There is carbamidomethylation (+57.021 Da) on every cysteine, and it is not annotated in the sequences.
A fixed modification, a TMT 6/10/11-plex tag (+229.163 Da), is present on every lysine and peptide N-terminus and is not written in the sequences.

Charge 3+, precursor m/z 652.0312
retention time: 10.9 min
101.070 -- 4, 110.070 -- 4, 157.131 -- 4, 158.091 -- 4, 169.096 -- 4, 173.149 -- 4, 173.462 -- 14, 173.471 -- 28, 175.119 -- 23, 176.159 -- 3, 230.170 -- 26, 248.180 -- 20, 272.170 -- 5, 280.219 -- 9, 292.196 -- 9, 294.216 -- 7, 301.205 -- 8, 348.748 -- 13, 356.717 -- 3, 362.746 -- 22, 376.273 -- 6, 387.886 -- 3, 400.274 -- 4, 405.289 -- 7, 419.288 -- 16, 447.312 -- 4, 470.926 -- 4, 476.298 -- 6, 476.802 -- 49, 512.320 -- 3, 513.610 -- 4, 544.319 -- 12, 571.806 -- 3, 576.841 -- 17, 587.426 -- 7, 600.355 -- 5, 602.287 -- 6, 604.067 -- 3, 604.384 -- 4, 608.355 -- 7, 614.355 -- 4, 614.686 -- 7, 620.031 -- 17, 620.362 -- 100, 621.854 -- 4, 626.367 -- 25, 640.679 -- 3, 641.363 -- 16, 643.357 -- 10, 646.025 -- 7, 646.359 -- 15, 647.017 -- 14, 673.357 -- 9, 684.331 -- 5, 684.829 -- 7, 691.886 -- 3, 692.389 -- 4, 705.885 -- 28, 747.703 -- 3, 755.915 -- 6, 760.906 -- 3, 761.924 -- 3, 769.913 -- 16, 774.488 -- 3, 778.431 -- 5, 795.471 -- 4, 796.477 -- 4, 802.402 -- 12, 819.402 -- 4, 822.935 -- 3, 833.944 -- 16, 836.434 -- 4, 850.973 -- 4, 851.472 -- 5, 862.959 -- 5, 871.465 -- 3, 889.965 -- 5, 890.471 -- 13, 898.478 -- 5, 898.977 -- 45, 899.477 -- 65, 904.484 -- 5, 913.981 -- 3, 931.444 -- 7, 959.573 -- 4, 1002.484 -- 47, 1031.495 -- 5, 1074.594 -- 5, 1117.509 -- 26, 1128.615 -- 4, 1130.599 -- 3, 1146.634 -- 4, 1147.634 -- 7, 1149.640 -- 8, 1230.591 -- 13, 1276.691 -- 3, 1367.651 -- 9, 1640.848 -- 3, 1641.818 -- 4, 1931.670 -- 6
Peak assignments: y1 175.119, y4 544.319, y5 673.357, y6 802.402, y7 931.444, y8 1002.484, y9 1117.509, y10 1230.591, y11 1367.651, y11^2 684.331, b1 587.426, b1^2 294.216, b2^2 362.746, b3^2 419.288, b4^2 476.802, b5^2 512.320, b6^2 576.841, b7^2 641.363, b8^2 705.885, b9^2 769.913, b10^2 833.944, y1-NH3 158.091, b9-H2O^2 760.906, precursor-H2O^3 646.025, precursor-NH3^3 646.359, imm. Q 101.070, imm. H 110.070, whole tag 230.170, y11^2 13C 684.829
Best candidate: KHLDAEEEQQLR [0.99]
Modifications: only the fixed ones
Formula: C78[13C]8H142N22[15N]2O27
Calculated mass: 1953.0685 Da
Explained intensity: 40%
Bonds covered: 11 of 11
Protein's organism: Chaetomium thermophilum
Order not shown by the fragments: none

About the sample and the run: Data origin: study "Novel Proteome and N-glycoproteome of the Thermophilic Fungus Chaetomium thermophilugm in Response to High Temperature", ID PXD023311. The sample under study is from Thermochaetoides thermophila. Recorded for this sample: strain: CGMCC 3.17990; material: mycelium; medium: CCM medium; time: 3 days growth; temperature: 30, 50 and 55 °C mixed in one TMT set; fraction: 5. Digestion protease: trypsin. Instrument used: Q Exactive Plus. Fragmentation used: HCD.